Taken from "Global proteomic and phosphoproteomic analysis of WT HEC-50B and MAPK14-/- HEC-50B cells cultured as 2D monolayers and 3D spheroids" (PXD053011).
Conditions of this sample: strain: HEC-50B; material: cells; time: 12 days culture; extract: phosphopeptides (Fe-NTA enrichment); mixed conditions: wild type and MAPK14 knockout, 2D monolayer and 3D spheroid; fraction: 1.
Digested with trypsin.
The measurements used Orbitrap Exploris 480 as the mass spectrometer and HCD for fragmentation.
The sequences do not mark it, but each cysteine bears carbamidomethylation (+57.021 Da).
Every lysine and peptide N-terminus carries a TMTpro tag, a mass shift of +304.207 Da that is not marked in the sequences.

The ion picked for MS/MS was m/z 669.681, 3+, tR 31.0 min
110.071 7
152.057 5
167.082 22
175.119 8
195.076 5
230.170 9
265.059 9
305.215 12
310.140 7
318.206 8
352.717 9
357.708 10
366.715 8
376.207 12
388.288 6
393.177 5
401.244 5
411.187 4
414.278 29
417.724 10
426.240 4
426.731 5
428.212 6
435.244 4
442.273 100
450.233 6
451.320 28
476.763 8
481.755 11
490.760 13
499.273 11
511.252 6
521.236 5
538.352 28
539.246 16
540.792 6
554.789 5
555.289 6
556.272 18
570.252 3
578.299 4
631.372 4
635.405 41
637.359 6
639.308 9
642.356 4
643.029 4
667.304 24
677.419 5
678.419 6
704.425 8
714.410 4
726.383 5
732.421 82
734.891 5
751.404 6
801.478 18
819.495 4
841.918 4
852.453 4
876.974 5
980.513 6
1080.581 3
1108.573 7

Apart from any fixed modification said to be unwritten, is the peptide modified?
Yes, the peptide carries phosphorylation on S9.

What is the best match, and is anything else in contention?
HPPDTQQPS(+79.97)PSK (almost certain)

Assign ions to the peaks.
- 110.071: imm. H
- 265.059: internal-PS(+79.97)
- 305.215: tag ion
- 310.140: internal-PPD
- 318.206: y3²⁺
- 352.717: y4-H3PO4²⁺
- 376.207: b4²⁺
- 401.244: y5-H3PO4²⁺
- 411.187: internal-PPDT
- 414.278: a1
- 417.724: b5-H2O²⁺
- 426.731: b5²⁺
- 442.273: b1
- 450.233: y5²⁺
- 451.320: y1
- 481.755: b6-H2O²⁺
- 490.760: b6²⁺
- 538.352: y2
- 539.246: internal-PPDTQ
- 554.789: b7²⁺
- 555.289: b7²⁺ iso1
- 570.252: internal-PDTQQ
- 635.405: y3
- 667.304: internal-PPDTQQ
- 704.425: y4-H3PO4
- 751.404: b4
- 801.478: y5-H3PO4
- 852.453: b5
- 980.513: b6
- 1080.581: a7
- 1108.573: b7

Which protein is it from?
Tensin-3 (TNS3, Q68CZ2), residues 652 to 663.

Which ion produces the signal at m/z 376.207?
You are looking at b4²⁺ at m/z 376.207, which corresponds to the first 4 residues (HPPD), charge 2+.

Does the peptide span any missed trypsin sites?
None.